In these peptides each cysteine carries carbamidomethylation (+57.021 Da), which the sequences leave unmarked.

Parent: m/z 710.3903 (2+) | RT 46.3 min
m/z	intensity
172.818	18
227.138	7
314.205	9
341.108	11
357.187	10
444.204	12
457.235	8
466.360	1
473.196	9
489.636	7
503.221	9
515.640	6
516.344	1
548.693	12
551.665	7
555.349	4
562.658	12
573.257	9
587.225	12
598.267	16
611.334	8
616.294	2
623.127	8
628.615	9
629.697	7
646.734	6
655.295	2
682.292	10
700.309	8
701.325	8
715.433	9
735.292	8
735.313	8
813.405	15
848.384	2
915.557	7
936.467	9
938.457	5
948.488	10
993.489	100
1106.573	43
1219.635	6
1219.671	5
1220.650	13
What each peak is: y8 = 936.467, y9 +G = 993.489, y10 +L = 1106.573, b3 +TVL = 314.205, b6 +LGA = 555.349
Proposed sequence: TVLLGADDLDIFK
P(correct): 90%
PTMs: none
Elemental formula: C65H106N14O21
Mass error: +0.2 ppm
Intensity explained: 34%

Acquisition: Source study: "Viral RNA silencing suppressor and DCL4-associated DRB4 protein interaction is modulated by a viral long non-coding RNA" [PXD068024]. The sample was sourced from Nicotiana benthamiana. The study searches for host protein partners of the beet necrotic yellow vein virus silencing suppressor p14 in Nicotiana benthamiana leaves. Partners were captured by anti-Flag immunoprecipitation of transiently expressed Flag-p14 (against untagged p14) and by TurboID proximity labelling of TurboID-EYFP-p14 (against TurboID-EYFP), three biological replicates per construct, followed by LC-MS/MS. Recorded for this sample: material: leaf; treatment: TurboID-EYFP-p14 (bait); extract: streptavidin enrichment of biotinylated proteins; dose: 200 µM biotin; time: 40 h post-infiltration plus 6 h biotin; method: timsTOF Pro 2, DDA. Enzyme: trypsin.